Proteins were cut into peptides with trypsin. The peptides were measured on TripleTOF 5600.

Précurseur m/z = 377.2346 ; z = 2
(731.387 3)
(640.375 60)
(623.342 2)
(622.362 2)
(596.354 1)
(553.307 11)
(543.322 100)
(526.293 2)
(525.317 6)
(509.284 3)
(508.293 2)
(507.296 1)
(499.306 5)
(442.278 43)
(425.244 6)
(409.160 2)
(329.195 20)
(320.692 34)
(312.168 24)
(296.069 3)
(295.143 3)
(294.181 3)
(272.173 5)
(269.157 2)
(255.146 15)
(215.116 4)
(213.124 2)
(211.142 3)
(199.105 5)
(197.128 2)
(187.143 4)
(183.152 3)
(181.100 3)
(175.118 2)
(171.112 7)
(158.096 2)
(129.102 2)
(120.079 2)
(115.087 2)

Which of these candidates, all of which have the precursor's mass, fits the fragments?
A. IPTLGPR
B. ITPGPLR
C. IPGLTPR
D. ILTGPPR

Result: A, IPTLGPR. Matching the b and y ions to the spectrum gives 8 for A, 4 for B, 6 for C and 4 for D.

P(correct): 99%
Labelled peaks: int(LG) 171.112; y1 175.118; a2 183.152; b2 211.142; y2-NH3 255.146; y2 272.173; b3-H2O 294.181; y3-NH3 312.168; y6^2 320.692; y3 329.195; y4-NH3 425.244; y4 442.278; y5-H2O 525.317; y5-NH3 526.293; y5 543.322; y6-H2O 622.362; y6-NH3 623.342; y6 640.375